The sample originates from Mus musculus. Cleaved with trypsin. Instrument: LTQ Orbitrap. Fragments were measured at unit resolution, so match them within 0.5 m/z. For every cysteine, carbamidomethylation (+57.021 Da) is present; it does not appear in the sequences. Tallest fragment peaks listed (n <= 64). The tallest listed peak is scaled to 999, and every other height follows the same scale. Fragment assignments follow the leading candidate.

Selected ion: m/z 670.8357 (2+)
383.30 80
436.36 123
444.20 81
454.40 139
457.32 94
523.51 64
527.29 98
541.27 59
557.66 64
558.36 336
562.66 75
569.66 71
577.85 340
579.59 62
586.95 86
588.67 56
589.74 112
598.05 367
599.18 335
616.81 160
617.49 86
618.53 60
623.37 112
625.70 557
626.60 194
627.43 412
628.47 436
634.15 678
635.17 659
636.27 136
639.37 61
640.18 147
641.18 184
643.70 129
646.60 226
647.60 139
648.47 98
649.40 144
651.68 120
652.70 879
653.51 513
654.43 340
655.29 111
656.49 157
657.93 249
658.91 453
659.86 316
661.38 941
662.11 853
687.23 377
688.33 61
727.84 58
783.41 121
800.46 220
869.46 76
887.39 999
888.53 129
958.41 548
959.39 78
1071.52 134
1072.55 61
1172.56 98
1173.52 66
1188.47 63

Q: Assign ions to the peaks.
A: 887.39 (y7+); 662.11 (precursor-H2O++); 958.41 (y8+); 687.23 (y5+); 558.36 (y4+); 800.46 (y6+); 454.40 (b5+); 1071.52 (y9+); 888.53 (y7+ isotope); 436.36 (b5-H2O+); 783.41 (b8+); 1172.56 (y10+); 586.95 (y10++); 444.20 (y3+); 383.30 (b4+); 959.39 (y8+ isotope); 1173.52 (y10+ isotope); 1188.47 (b11+); 1072.55 (y9+ isotope); 688.33 (y5+ isotope)

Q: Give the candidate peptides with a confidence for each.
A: APTLASLENCMK[+6.0201] (99%)

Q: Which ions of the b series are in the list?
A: b4, b5, b8 and b11.

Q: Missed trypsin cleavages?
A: There are none.

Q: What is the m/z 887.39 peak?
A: What appears at m/z 887.39 is y7+, namely the last 7 residues (SLENCMK), charge 1+.